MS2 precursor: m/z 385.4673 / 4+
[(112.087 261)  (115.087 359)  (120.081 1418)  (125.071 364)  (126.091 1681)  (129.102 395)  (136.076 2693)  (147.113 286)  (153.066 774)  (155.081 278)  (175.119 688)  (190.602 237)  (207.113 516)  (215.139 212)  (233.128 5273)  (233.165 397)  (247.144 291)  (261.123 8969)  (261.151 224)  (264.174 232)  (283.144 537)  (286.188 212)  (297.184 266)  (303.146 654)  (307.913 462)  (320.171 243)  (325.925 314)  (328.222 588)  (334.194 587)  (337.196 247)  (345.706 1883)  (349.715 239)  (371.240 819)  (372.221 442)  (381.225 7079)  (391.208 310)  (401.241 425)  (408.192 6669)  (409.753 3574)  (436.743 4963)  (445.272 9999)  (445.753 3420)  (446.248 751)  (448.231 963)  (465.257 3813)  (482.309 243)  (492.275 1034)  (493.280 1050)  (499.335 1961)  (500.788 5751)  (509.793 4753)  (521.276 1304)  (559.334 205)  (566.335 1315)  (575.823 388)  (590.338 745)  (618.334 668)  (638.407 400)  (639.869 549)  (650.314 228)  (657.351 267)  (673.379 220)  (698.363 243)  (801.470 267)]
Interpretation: PYFLEAYRPVRK (confidence 0.99)
Modified residues: none
Molecular formula: C74H111N19O17
Calculated monoisotopic mass: 1537.8405 Da
Mass error: -0.3 ppm
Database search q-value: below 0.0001
Measured neutral mass: 1537.840 Da
Residues the ladder does not order: P1-Y2, P9-R11
Labelled peaks:
[(112.087 261)(imm. R-NH3)  (115.087 359)(?)  (120.081 1418)(imm. F)  (125.071 364)(?)  (126.091 1681)(?)  (129.102 395)(y(1)-H2O)  (136.076 2693)(imm. Y)  (147.113 286)(y(1))  (153.066 774)(?)  (155.081 278)(?)  (175.119 688)(?)  (190.602 237)(?)  (207.113 516)(?)  (215.139 212)(?)  (233.128 5273)(a(2))  (233.165 397)(?)  (247.144 291)(?)  (261.123 8969)(b(2))  (261.151 224)(?)  (264.174 232)(?)  (283.144 537)(?)  (286.188 212)(y(2)-NH3)  (297.184 266)(y(7) 3+)  (303.146 654)(?)  (307.913 462)(?)  (320.171 243)(internal YR)  (325.925 314)(?)  (328.222 588)(y(5) 2+)  (334.194 587)(?)  (337.196 247)(?)  (345.706 1883)(?)  (349.715 239)(?)  (371.240 819)(?)  (372.221 442)(?)  (381.225 7079)(?)  (391.208 310)(internal AYR)  (401.241 425)(y(6)-NH3 2+)  (408.192 6669)(b(3))  (409.753 3574)(y(6) 2+)  (436.743 4963)(?)  (445.272 9999)(y(7) 2+)  (445.753 3420)(?)  (446.248 751)(?)  (448.231 963)(?)  (465.257 3813)(?)  (482.309 243)(y(4)-NH3)  (492.275 1034)(?)  (493.280 1050)(a(4))  (499.335 1961)(y(4))  (500.788 5751)(y(8)-H2O 2+)  (509.793 4753)(y(8) 2+)  (521.276 1304)(b(4))  (559.334 205)(?)  (566.335 1315)(y(9) 2+)  (575.823 388)(?)  (590.338 745)(?)  (618.334 668)(?)  (638.407 400)(y(5)-NH3)  (639.869 549)(y(10) 2+)  (650.314 228)(b(5))  (657.351 267)(?)  (673.379 220)(?)  (698.363 243)(?)  (801.470 267)(y(6)-NH3)]

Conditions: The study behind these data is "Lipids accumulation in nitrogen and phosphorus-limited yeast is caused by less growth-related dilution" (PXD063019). Organisms in this study: Yarrowia lipolytica and Rhodotorula toruloides. Sample conditions: strain: IFO0880; material: cells; method: label-free data-dependent acquisition, Orbitrap Fusion Lumos. Enzyme used for proteolysis: trypsin. Fragmented using HCD.